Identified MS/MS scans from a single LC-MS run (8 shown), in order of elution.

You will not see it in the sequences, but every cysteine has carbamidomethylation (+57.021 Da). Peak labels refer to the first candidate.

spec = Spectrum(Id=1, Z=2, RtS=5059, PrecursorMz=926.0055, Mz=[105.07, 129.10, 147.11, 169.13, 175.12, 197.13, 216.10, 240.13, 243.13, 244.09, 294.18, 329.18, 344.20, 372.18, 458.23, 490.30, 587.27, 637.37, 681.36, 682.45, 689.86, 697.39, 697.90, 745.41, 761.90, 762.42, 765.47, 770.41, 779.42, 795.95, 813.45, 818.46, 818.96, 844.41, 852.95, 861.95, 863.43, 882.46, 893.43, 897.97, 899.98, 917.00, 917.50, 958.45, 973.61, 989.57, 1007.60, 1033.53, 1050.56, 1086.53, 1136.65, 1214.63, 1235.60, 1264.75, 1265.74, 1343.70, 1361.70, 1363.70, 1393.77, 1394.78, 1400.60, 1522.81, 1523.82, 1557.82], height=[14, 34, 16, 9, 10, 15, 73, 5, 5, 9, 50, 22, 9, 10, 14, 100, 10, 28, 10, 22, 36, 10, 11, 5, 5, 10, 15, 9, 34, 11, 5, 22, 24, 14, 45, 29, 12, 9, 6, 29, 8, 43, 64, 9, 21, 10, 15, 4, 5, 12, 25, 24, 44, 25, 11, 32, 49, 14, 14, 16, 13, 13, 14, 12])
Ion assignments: 147.11 -> y1 +K, 294.18 -> y2 +F, 490.30 -> y4 +PV, 637.37 -> y5 +F, 765.47 -> y6 +K, 1007.60 -> y8 +NK, 1136.65 -> y9 +E, 1264.75 -> y10 +K, 1393.77 -> y11 +E, 697.39 -> y11 2+, 1522.81 -> y12 +E, 761.90 -> y12 2+, 818.46 -> y13 2+ +L, 216.10 -> b2 +SQ, 329.18 -> b3 +L, 458.23 -> b4 +E, 587.27 -> b5 +E, 844.41 -> b7 +KE, 958.45 -> b8 +N, 1086.53 -> b9 +K, 1214.63 -> b10 +K, 1361.70 -> b11 +F, 681.36 -> b11 2+, 1557.82 -> b13 +PV, 779.42 -> b13 2+, 852.95 -> b14 2+ +F, 129.10 -> y1-H2O, 1343.70 -> b11-H2O, 770.41 -> b13-H2O 2+, 917.00 -> parent-H2O 2+, 917.50 -> parent-NH3 2+, 169.13 -> int. PV-CO, 197.13 -> int. PV, 243.13 -> int. LE, 244.09 -> int. EN, 344.20 -> int. FPV, 372.18 -> int. LEE, 697.90 -> y11 2+ M+1, 818.96 -> y13 2+ M+1, 1394.78 -> y11 M+1, 1523.82 -> y12 M+1
Peptide matches:
1) SQLEEKENKKFPVFK | 0.99
Molecular formula: C85H135N21O25; Error: +1.4 ppm

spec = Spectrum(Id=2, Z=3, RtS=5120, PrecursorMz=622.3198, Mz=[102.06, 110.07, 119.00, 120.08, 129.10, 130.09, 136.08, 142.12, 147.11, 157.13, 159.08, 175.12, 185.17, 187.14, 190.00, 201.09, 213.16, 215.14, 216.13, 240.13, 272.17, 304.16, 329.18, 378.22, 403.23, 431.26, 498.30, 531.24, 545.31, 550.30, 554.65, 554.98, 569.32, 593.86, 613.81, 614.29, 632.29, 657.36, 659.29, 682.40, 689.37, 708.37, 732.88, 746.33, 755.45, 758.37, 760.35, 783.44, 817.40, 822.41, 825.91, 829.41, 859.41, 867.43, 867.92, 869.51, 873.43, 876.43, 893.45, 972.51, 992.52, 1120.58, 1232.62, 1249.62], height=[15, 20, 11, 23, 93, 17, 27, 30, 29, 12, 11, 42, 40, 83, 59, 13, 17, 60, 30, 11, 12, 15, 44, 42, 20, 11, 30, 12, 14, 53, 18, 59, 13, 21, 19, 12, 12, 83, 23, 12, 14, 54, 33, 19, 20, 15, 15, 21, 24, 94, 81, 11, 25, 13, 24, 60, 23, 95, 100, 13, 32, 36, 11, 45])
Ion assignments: 175.12 -> y1 +R, 304.16 -> y2 +E, 403.23 -> y3 +V, 550.30 -> y4 +F, 708.37 -> y6 +SA, 822.41 -> y7 +N, 893.45 -> y8 +A, 992.52 -> y9 +V, 1120.58 -> y10 +Q, 1249.62 -> y11 +E, 689.37 -> y12 2+ +K, 732.88 -> y13 2+ +S, 825.91 -> y15 2+ +GE, 876.43 -> y16 2+ +T, 215.14 -> b2 +IT, 873.43 -> b8, 972.51 -> b9 +V, 817.40 -> y15-NH3 2+, 867.43 -> y16-H2O 2+, 867.92 -> y16-NH3 2+, 613.81 -> b12-H2O 2+, 187.14 -> a2, 159.08 -> int. TG, 216.13 -> int. SK, 102.06 -> Imm-E, 120.08 -> Imm-F
Peptide matches:
1) ITGESKEQVANSAFVER | 0.99
Molecular formula: C79H129N23O29; Error: +2.6 ppm

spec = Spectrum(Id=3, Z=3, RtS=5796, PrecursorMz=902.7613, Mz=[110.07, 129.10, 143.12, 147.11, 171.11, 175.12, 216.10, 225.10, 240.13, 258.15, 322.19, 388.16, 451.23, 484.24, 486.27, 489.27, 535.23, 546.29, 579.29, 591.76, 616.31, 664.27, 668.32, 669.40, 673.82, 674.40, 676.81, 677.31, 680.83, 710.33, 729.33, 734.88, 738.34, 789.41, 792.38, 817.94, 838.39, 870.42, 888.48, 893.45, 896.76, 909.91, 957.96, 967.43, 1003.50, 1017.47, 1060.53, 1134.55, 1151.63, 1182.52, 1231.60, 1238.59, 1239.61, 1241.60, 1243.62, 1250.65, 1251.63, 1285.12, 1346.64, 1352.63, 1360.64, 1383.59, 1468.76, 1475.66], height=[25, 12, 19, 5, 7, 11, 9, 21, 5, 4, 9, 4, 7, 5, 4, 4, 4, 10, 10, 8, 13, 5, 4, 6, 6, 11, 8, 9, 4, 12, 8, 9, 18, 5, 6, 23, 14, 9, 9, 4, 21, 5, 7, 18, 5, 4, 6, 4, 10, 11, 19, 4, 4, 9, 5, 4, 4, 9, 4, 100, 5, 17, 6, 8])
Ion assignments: 147.11 -> y1 +K, 489.27 -> y5, 546.29 -> y6 +G, 789.41 -> y8 +DK, 888.48 -> y9 +V, 1003.50 -> y10 +D, 1134.55 -> y11 +M, 1360.64 -> y13 +EP, 680.83 -> y13 2+, 957.96 -> y18 2+, 1241.60 -> y22 2+, 1285.12 -> y23 2+ +S, 225.10 -> b2 +HS, 388.16 -> b3 +Y, 535.23 -> b4 +F, 664.27 -> b5 +E, 792.38 -> b6 +K, 1231.60 -> b10, 616.31 -> b10 2+, 1346.64 -> b11 +D, 673.82 -> b11 2+, 1475.66 -> b12 +E, 738.34 -> b12 2+, 909.91 -> b15 2+ +PMD, 129.10 -> y1-H2O, 729.33 -> b12-H2O 2+, 896.76 -> parent-H2O 3+, 110.07 -> Imm-H
Peptide matches:
1) HSYFEKPKVDDEPMDVDKGPGSTK | 0.99
Molecular formula: C118H180N30O41S; Error: -0.8 ppm

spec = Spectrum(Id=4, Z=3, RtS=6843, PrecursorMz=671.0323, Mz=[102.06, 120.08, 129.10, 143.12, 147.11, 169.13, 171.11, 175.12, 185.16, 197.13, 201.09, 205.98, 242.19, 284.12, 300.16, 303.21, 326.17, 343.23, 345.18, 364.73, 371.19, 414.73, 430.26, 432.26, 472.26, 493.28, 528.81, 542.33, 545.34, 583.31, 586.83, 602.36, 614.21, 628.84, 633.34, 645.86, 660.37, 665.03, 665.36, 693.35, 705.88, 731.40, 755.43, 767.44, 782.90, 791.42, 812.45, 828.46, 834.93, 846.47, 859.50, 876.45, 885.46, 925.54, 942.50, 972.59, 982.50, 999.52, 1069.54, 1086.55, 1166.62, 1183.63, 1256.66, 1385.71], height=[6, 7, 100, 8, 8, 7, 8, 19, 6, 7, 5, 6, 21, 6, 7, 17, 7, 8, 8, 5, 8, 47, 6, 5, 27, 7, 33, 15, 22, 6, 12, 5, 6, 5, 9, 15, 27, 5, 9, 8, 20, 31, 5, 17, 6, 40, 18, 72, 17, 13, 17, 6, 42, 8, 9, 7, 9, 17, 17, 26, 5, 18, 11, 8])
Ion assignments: 175.12 -> y1 +R, 303.21 -> y2 +K, 432.26 -> y3 +E, 545.34 -> y4 +L, 660.37 -> y5 +D, 731.40 -> y6 +A, 828.46 -> y7 +P, 414.73 -> y7 2+, 942.50 -> y8 +N, 999.52 -> y9 +G, 1086.55 -> y10 +S, 1256.66 -> y12 +GL, 628.84 -> y12 2+, 1385.71 -> y13 +E, 693.35 -> y13 2+, 791.42 -> y15 2+ +PV, 834.93 -> y16 2+ +S, 885.46 -> y17 2+ +T, 633.34 -> y18 3+ +K, 242.19 -> b2 +LK, 343.23 -> b3 +T, 430.26 -> b4 +S, 755.43 -> b7 +PVE, 812.45 -> b8 +G, 925.54 -> b9 +L, 1183.63 -> b12 +SGN, 982.50 -> y9-NH3, 782.90 -> y15-NH3 2+, 876.45 -> y17-H2O 2+, 583.31 -> b12-H2O 2+, 665.03 -> parent-H2O 3+, 665.36 -> parent-NH3 3+, 143.12 -> int. GL-CO, 169.13 -> int. PV-CO, 171.11 -> int. GL, 197.13 -> int. PV, 284.12 -> int. PAD, 300.16 -> int. EGL, 326.17 -> int. PVE, 102.06 -> Imm-E
Peptide matches:
1) LKTSPVEGLSGNPADLEKR | 0.99
Molecular formula: C86H147N25O30; Error: +0.2 ppm

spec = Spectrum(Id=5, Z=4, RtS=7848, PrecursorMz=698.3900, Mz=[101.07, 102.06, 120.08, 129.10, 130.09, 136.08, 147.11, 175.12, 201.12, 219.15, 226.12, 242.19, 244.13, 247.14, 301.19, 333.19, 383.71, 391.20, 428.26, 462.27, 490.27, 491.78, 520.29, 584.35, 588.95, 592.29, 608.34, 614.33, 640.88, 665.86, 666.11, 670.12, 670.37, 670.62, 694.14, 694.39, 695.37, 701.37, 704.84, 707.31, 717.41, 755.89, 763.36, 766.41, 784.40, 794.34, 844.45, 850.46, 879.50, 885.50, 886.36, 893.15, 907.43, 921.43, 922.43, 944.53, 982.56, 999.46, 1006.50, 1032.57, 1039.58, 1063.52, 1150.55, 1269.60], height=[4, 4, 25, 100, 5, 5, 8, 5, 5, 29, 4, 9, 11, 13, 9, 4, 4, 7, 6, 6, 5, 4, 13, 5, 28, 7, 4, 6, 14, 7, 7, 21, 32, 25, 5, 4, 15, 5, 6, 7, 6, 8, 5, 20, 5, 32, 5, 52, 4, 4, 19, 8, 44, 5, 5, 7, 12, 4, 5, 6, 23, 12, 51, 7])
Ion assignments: 147.11 -> y1 +K, 301.19 -> y3 +GP, 885.50 -> y8, 982.56 -> y9 +P, 491.78 -> y9 2+, 1039.58 -> y10 +G, 520.29 -> y10 2+, 584.35 -> y11 2+ +K, 640.88 -> y12 2+ +L, 1032.57 -> y20 2+, 850.46 -> y25 3+, 893.15 -> y26 3+ +K, 670.12 -> y26 4+, 242.19 -> b2 +IK, 755.89 -> b15 2+, 129.10 -> y1-H2O, 130.09 -> y1-NH3, 944.53 -> y18-H2O 2+, 694.14 -> parent-NH3 4+, 102.06 -> Imm-E, 670.37 -> y26 4+ M+1, 670.62 -> y26 4+ M+2, 694.39 -> parent-NH3 4+ M+1
Peptide matches:
1) IKGDVDVTGPKVEGDLKGPEVDLKGPK | 0.90
Molecular formula: C123H208N32O41; Error: +4.8 ppm

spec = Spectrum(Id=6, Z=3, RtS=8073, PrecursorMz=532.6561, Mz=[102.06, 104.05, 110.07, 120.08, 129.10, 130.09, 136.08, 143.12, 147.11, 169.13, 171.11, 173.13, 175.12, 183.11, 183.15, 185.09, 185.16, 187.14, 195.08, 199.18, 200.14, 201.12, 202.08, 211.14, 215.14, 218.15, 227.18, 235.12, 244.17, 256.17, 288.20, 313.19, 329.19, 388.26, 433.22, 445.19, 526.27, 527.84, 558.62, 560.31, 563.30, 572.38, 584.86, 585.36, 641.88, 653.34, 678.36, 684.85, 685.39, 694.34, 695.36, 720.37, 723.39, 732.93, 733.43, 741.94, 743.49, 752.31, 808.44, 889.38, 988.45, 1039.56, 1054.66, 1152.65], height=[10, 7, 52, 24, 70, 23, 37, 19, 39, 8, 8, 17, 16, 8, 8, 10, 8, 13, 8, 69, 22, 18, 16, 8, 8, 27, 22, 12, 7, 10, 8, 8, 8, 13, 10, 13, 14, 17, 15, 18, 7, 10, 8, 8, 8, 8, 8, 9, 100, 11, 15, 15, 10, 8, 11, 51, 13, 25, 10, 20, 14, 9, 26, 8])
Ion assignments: 147.11 -> y1 +K, 218.15 -> y2 +A, 388.26 -> y4 +GI, 572.38 -> y6 +AL, 1054.66 -> y11, 527.84 -> y11 2+, 584.86 -> y12 2+ +N, 641.88 -> y13 2+ +N, 685.39 -> y14 2+ +S, 741.94 -> y15 2+ +L, 227.18 -> b2 +IL, 129.10 -> y1-H2O, 130.09 -> y1-NH3, 200.14 -> y2-H2O, 201.12 -> y2-NH3, 732.93 -> y15-H2O 2+, 733.43 -> y15-NH3 2+, 199.18 -> a2, 313.19 -> int. PSK, 585.36 -> y12 2+ M+1
Peptide matches:
1) ILSNNPSKGLALGIAK | 0.99
Molecular formula: C71H126N20O21; Error: +3.6 ppm

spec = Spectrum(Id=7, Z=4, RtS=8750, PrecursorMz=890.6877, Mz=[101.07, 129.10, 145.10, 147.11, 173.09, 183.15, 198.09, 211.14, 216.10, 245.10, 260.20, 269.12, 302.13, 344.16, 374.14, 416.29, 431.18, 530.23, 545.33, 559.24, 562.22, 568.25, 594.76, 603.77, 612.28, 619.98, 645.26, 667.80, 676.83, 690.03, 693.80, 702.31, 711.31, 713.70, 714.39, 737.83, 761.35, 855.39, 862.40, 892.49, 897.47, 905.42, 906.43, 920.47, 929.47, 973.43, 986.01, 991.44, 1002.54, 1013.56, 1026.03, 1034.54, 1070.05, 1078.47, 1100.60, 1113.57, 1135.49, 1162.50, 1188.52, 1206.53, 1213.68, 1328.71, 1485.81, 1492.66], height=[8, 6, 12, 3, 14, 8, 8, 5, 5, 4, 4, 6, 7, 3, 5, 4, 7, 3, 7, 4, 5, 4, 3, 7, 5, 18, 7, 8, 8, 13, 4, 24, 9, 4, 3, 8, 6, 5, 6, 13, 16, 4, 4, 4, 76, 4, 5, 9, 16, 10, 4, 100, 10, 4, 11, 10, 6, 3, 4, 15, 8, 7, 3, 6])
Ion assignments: 147.11 -> y1 +K, 260.20 -> y2 +L, 416.29 -> y4 +GV, 545.33 -> y5 +E, 1013.56 -> y9, 1100.60 -> y10 +S, 1213.68 -> y11 +I, 1328.71 -> y12 +D, 714.39 -> y13 2+ +V, 929.47 -> y17 2+, 619.98 -> y17 3+, 986.01 -> y18 2+ +L, 1034.54 -> y19 2+ +P, 690.03 -> y19 3+, 1070.05 -> y20 2+ +A, 713.70 -> y20 3+, 1113.57 -> y21 2+ +S, 173.09 -> b2 +TA, 302.13 -> b3 +E, 431.18 -> b4 +E, 562.22 -> b5 +M, 761.35 -> b7 +KA, 862.40 -> b8 +T, 991.44 -> b9 +E, 1078.47 -> b10 +S, 1135.49 -> b11 +G, 568.25 -> b11 2+, 1206.53 -> b12 +A, 603.77 -> b12 2+, 667.80 -> b13 2+ +Q, 711.31 -> b14 2+ +S, 1492.66 -> b15 +A, 129.10 -> y1-H2O, 897.47 -> y17-CH4SO 2+, 920.47 -> y17-H2O 2+, 1002.54 -> y19-CH4SO 2+, 1026.03 -> y19-NH3 2+, 973.43 -> b9-H2O, 559.24 -> b11-H2O 2+, 1188.52 -> b12-H2O, 594.76 -> b12-H2O 2+, 702.31 -> b14-H2O 2+, 737.83 -> b15-H2O 2+, 145.10 -> a2, 183.15 -> int. PL-CO, 198.09 -> int. QS-H2O, 211.14 -> int. PL, 216.10 -> int. QS, 245.10 -> int. PM[Oxidation], 344.16 -> int. SGAQ, 374.14 -> int. PM[Oxidation]E, 530.23 -> int. PM[Oxidation]EGV, 101.07 -> Imm-Q
Peptide matches:
1) TAEEMKATESGAQSAPLPM[Oxidation]EGVDISPKQDEGVLK | 0.99
Molecular formula: C149H247N39O57S2; Error: +4.1 ppm

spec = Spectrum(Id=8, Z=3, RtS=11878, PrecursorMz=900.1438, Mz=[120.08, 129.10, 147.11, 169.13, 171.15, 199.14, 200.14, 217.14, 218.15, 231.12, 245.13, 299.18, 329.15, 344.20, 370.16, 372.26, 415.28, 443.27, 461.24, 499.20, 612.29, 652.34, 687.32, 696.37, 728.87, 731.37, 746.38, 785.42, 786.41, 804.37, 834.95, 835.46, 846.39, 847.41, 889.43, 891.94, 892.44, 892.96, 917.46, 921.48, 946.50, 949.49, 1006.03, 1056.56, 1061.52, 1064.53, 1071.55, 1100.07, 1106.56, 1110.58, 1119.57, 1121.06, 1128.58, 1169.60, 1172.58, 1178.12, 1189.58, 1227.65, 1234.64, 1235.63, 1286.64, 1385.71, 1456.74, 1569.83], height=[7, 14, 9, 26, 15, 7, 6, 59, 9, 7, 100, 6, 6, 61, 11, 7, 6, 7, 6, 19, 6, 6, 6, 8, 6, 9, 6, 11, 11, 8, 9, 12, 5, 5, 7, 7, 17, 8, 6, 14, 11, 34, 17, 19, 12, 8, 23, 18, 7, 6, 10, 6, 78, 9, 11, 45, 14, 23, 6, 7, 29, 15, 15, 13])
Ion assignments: 147.11 -> y1 +K, 218.15 -> y2 +A, 461.24 -> y4 +QD, 731.37 -> y7 +AAQ, 846.39 -> y8 +D, 1071.55 -> y10 +PK, 1172.58 -> y11 +T, 1286.64 -> y12 +N, 1385.71 -> y13 +V, 1456.74 -> y14 +A, 728.87 -> y14 2+, 1569.83 -> y15 +L, 785.42 -> y15 2+, 834.95 -> y16 2+ +V, 949.49 -> y18 2+ +ND, 1006.03 -> y19 2+ +I, 1056.56 -> y20 2+ +T, 1100.07 -> y21 2+ +S, 1128.58 -> y22 2+ +G, 1178.12 -> y23 2+ +V, 1227.65 -> y24 2+ +V, 245.13 -> b2 +IM, 344.20 -> b3 +V, 443.27 -> b4 +V, 129.10 -> y1-H2O, 200.14 -> y2-H2O, 1169.60 -> y23-NH3 2+, 1110.58 -> b22-H2O 2+, 217.14 -> a2, 415.28 -> a4, 171.15 -> int. VV-CO, 199.14 -> int. VV, 231.12 -> int. MV, 329.15 -> int. NDV, 835.46 -> y16 2+ M+1
Peptide matches:
1) IMVVGSTINDVLAVNTPKDAAQQDAK | 0.99
Molecular formula: C115H196N32O40S; Error: +3.3 ppm

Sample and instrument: Taxon: Homo sapiens. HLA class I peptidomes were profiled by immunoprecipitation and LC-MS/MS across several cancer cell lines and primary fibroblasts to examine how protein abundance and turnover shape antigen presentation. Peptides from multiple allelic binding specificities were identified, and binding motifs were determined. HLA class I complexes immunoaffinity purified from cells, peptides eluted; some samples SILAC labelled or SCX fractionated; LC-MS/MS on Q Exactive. Experimental condition: strain: HCC1937; material: cells; extract: HLA class I bound peptides (immunoprecipitation); method: Q Exactive. Ion dissociation was performed by HCD.